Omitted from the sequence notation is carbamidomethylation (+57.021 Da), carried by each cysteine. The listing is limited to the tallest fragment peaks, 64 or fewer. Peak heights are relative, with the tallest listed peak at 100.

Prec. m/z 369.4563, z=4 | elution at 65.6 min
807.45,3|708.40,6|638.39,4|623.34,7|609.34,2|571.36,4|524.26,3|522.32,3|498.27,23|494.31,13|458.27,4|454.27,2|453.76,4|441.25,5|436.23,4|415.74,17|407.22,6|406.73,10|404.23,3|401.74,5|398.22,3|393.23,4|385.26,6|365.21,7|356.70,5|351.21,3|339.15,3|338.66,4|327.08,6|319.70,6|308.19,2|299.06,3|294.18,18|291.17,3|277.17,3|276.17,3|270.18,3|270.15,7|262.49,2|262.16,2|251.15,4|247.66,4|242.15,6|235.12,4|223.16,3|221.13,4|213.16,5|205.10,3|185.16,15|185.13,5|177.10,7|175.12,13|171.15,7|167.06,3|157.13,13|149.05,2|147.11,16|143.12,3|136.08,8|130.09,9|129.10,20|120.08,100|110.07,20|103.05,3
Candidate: HKVHLNTFGFFK
Certainty: 99%
Also possible: none found
Modifications: none
Calculated mass: 1473.7881 Da
Mass error: +5.4 ppm
Matched intensity: 57%
Bond coverage: 7 of 11
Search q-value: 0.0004
From protein: Protein GPR107 (GPR107, Q5VW38)
Protein positions: 52-63
Neutral mass: 1473.796 Da
Order not fixed by the main ion series: H1-L5
Peaks accounted for:
120.08 → immonium F
498.27 → y4
110.07 → immonium H
129.10 → y1-H2O
294.18 → y2
415.74 → b7^2+
147.11 → y1
406.73 → b7-H2O^2+
130.09 → y1-NH3
365.21 → b6^2+
177.10 → internal FG-CO
407.22 → b7-NH3^2+
356.70 → b6-NH3^2+
441.25 → y3
251.15 → internal HL
221.13 → y3^2+
205.10 → internal FG
223.16 → internal HL-CO
276.17 → y2-H2O
308.19 → b5^2+

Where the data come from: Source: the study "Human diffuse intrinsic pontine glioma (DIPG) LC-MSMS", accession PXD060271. The sample originates from Homo sapiens. Conditions of this sample: material: cells; extract: anti-Flag immunoprecipitation. The enzyme used for digestion was trypsin. Fragmentation was carried out by HCD, with Q Exactive HF as the instrument.